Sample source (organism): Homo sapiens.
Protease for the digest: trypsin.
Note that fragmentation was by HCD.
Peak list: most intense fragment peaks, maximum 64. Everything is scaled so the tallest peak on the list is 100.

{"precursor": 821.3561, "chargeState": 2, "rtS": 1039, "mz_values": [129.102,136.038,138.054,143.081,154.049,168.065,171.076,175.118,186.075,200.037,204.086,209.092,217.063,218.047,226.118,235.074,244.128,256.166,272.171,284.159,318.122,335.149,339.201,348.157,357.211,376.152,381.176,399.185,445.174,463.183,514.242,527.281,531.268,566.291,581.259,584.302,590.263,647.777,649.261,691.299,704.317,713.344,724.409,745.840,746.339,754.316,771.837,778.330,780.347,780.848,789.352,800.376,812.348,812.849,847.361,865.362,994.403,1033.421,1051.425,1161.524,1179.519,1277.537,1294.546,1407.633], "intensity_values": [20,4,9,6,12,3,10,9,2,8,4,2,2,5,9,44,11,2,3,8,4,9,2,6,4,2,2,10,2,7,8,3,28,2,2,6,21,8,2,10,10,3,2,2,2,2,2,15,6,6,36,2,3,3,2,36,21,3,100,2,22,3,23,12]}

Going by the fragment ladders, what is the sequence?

Precursor m/z 821.3561 at 2+ works out to 1640.698 Da neutral mass.

Start at 19.018 (water plus a proton) and follow the y series from the C-terminus:
y1 175.118: +156.100 = R
y2 335.149: +160.031 = C(+57.02)
y4 531.268: +196.119 = possibly P + V (order not shown)
y5 691.299: +160.031 = C(+57.02)
y6 778.330: +87.031 = S
y7 865.362: +87.032 = S
y8 994.403: +129.041 = E
y9 1051.425: +57.022 = G
y10 1179.519: +128.094 = K
y11 1294.546: +115.027 = D
y12 1407.633: +113.087 = L/I
MH+ minus the last y ion: 234.07 = possibly M(+15.99) + S (order not shown)

Reading from the N-terminal end, the b series starts at a proton (1.007):
b2 235.074: +234.067 = possibly M(+15.99) + S (order not shown)
b3 348.157: +113.083 = L/I
b4 463.183: +115.026 = D

Combined: <gap 234.067>LDKGESSC(cam)<gap 196.119>C(cam)R. These steps give only the mass of each gap. Any L could be I.

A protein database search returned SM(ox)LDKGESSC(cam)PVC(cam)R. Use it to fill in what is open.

SM(ox) weighs 234.067, for the gap of 234.067.
PV weighs 196.121, for the gap of 196.119.
Total: 1640.696 Da calculated, 1640.698 Da from the precursor.

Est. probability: 99%
Identified fragments:
  175.118 y1
  335.149 y2
  531.268 y4
  691.299 y5
  778.330 y6
  865.362 y7
  994.403 y8
  1051.425 y9
  1179.519 y10
  590.263 y10++
  1294.546 y11
  647.777 y11++
  1407.633 y12
  704.317 y12++
  235.074 b2
  348.157 b3
  463.183 b4
  318.122 y2-NH3
  514.242 y4-NH3
  1033.421 y9-H2O
  581.259 y10-H2O++
  171.076 b2-CH4SO
  217.063 b2-H2O
  284.159 b3-CH4SO
  399.185 b4-CH4SO
  445.174 b4-H2O
  527.281 b5-CH4SO
  584.302 b6-CH4SO
  713.344 b7-CH4SO
  800.376 b8-CH4SO
  789.352 parent-CH4SO++
  812.348 parent-H2O++
  244.128 internal DK
  357.211 internal LDK
  376.152 internal M(ox)LD
  812.849 parent-H2O++ 13C